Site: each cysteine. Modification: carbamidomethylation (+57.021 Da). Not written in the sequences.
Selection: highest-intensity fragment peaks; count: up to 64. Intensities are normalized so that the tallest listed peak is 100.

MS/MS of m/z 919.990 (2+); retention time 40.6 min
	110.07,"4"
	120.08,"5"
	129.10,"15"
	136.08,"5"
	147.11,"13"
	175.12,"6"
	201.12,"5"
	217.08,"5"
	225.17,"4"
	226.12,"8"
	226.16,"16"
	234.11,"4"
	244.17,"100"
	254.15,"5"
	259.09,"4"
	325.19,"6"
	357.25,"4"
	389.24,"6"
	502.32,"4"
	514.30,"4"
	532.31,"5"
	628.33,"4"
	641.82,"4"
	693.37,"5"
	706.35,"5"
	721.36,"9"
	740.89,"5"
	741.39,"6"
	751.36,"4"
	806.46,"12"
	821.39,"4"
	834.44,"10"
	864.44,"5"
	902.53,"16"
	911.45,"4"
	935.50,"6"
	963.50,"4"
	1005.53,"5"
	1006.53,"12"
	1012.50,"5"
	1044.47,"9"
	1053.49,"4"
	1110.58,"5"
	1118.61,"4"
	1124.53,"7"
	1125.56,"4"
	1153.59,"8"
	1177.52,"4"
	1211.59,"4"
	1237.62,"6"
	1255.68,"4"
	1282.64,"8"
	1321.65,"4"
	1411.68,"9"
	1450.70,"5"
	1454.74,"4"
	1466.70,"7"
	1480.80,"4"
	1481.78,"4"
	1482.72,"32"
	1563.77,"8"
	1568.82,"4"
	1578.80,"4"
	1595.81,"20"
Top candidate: ISASPQHLTAFEEAIPK
How sure: 0.99
Intensity explained: 66%
Backbone bonds with an ion: 13 of 16
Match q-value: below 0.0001
Order not shown by the fragments: I1-S2, A3-S4, P5-Q6
Peak assignments:
m/z 147.11: y1
m/z 244.17: y2
m/z 357.25: y3
m/z 1005.53: y9
m/z 1118.61: y10
m/z 1255.68: y11
m/z 740.89: y13++
m/z 201.12: b2
m/z 721.36: b7
m/z 834.44: b8
m/z 935.50: b9
m/z 1006.53: b10
m/z 1153.59: b11
m/z 1282.64: b12
m/z 641.82: b12++
m/z 1411.68: b13
m/z 706.35: b13++
m/z 1482.72: b14
m/z 1595.81: b15
m/z 129.10: y1-H2O
m/z 226.16: y2-H2O
m/z 254.15: b3-H2O
m/z 693.37: a7
m/z 806.46: a8
m/z 1454.74: a14
m/z 226.12: int PQ
m/z 259.09: int EE
m/z 110.07: immonium H
m/z 120.08: immonium F
m/z 741.39: y13++ 13C

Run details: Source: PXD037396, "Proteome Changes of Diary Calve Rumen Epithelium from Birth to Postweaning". The sample derives from Bos taurus. Sample details: strain: Holstein; material: rumen epithelium. Protein digestion was performed with trypsin. The peptide ions were fragmented by HCD; the mass spectrometer was Q Exactive HF.